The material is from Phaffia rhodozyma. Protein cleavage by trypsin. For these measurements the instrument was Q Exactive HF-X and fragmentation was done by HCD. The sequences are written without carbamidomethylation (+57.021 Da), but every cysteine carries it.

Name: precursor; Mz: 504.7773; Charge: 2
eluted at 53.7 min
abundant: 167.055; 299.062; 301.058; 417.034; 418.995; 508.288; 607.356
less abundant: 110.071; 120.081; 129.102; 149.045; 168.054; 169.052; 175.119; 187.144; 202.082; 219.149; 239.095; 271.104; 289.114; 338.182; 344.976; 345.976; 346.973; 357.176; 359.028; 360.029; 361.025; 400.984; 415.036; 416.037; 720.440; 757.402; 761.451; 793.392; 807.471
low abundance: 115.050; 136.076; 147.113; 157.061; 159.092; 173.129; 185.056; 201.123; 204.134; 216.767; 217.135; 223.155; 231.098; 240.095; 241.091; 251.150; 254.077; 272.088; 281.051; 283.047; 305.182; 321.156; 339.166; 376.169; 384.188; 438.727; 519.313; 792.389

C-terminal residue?
The residue is arginine (R).

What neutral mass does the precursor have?
Take the m/z, subtract 1.00728, multiply what remains by 2, and you get 1007.540 Da.

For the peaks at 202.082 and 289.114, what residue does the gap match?
Subtraction gives 87.032, which matches the residue mass of serine (S) (87.032).

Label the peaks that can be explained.
m/z 136.076: immonium Y
m/z 175.119: y1
m/z 185.056: b2-NH3
m/z 202.082: b2
m/z 271.104: b3-H2O
m/z 272.088: b3-NH3
m/z 289.114: b3
m/z 321.156: y2-NH3
m/z 338.182: y2
m/z 384.188: b4-H2O
m/z 508.288: y4
m/z 607.356: y5
m/z 720.440: y6
m/z 807.471: y7

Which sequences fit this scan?
SNSLVGIYR, firm, 99%

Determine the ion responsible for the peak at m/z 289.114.
Ion b3 is the peak at m/z 289.114: the first 3 residues (SNS), charge 1+.